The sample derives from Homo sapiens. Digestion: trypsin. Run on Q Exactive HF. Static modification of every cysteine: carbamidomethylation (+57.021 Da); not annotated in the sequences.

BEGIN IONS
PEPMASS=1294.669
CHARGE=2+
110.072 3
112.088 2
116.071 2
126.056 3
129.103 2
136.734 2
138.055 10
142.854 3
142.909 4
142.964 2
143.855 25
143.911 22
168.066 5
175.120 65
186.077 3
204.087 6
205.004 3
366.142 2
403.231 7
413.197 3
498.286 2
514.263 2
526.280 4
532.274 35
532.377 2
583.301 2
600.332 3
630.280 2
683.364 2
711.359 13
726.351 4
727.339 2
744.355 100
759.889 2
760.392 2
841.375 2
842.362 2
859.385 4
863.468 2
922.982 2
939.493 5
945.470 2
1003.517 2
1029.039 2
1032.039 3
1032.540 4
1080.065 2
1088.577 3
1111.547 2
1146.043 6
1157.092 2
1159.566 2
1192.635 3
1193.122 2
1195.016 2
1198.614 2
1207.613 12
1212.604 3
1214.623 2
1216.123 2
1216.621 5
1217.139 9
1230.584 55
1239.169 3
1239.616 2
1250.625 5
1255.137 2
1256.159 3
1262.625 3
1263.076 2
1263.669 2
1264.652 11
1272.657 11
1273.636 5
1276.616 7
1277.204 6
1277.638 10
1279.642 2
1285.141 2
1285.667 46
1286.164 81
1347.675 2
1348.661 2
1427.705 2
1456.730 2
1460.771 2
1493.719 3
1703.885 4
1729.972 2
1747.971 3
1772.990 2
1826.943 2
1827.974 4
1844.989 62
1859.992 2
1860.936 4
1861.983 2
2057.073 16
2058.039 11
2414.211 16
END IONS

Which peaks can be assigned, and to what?
175.120 [y1 +R], 403.231 [y3 +LD], 532.274 [y4 +E], 744.355 [y6 +PD], 859.385 [y7 +D], 939.493 [y16++], 1003.517 [y17++ +Q], 1032.039 [y18++ +G], 1088.577 [y19++ +L], 1157.092 [y20++ +H], 1192.635 [y21++ +A], 413.197 [b4], 526.280 [b5 +L], 583.301 [b6 +G], 711.359 [b7 +Q], 945.470 [b9 +PH], 1347.675 [b13], 1460.771 [b14 +I], 1729.972 [b16 +IR], 1844.989 [b17 +D], 922.982 [b17++], 2057.073 [b19 +PD], 1029.039 [b19++], 2414.211 [b22 +ELD], 1207.613 [b22++], 514.263 [y4-H2O], 630.280 [y5-NH3], 726.351 [y6-H2O], 727.339 [y6-NH3], 841.375 [y7-H2O], 842.362 [y7-NH3], 1111.547 [y9-NH3], 1859.992 [y16-H2O], 1860.936 [y16-NH3], 1080.065 [y19-NH3++], 1212.604 [y22-NH3++], 1826.943 [b17-H2O], 1827.974 [b17-NH3], 1198.614 [b22-H2O++], 498.286 [a5], 683.364 [a7], 1285.667 [parent-H2O++], 1286.164 [parent-NH3++], 110.072 [imm(H)], 112.088 [imm(R-NH3)], 1032.540 [y18++ isotope]

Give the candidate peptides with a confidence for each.
FGAHLGQPHSTTIIIRDPDELDR, 99%